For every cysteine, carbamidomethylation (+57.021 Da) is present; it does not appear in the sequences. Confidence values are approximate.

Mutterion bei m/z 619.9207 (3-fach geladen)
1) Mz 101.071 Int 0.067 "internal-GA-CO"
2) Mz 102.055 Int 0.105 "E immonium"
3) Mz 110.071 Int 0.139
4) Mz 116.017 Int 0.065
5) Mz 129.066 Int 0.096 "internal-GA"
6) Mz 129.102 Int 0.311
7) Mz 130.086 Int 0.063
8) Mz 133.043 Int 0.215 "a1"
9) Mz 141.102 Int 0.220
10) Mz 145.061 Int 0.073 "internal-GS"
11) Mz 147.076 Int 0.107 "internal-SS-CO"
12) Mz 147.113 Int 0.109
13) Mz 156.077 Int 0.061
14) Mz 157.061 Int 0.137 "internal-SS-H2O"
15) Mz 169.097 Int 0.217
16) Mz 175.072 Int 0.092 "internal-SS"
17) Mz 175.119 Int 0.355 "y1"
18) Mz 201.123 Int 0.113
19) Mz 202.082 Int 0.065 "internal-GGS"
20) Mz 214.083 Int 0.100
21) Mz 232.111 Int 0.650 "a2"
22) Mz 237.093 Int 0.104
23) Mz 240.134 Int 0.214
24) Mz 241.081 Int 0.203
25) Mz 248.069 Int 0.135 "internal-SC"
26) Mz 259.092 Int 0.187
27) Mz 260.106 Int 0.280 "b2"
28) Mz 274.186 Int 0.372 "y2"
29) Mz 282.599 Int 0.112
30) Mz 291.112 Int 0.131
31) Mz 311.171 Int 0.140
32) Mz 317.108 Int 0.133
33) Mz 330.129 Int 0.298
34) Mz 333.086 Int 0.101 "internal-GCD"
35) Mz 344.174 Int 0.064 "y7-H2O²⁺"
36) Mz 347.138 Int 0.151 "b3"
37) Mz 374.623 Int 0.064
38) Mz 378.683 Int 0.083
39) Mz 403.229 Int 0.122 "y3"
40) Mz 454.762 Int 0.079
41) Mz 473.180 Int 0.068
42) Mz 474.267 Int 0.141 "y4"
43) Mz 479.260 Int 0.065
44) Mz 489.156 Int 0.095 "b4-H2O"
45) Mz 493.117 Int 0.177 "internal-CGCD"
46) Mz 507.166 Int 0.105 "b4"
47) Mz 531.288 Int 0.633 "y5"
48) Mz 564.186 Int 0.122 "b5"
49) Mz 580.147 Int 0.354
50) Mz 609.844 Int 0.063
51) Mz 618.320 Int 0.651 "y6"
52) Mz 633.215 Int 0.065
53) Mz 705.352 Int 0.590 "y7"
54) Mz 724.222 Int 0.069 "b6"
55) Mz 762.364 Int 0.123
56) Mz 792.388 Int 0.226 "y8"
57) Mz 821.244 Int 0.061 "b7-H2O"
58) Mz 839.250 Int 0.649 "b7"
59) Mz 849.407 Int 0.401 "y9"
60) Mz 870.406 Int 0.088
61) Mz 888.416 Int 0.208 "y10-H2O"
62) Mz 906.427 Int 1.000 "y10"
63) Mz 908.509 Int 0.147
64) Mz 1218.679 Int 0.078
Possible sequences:
1) CVSCGCDLGGSSSGAEVR (prob. 0.99)
PTMs: only the fixed ones; Calculated mass: 1856.7451 Da; Mass error: -2.6 ppm; Explained intensity: 66%; Backbone bonds with an ion: 16 of 17; Protein: LIM domain only 7 (Lmo7, A0AAQ4VMW3); Protein's organism: Mus musculus; Residues the ladder does not order: C1-V2

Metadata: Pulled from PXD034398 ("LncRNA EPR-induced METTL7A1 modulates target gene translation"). Organism(s): Mus musculus. Enzymatic digestion was performed using trypsin. MS/MS acquired on Q Exactive.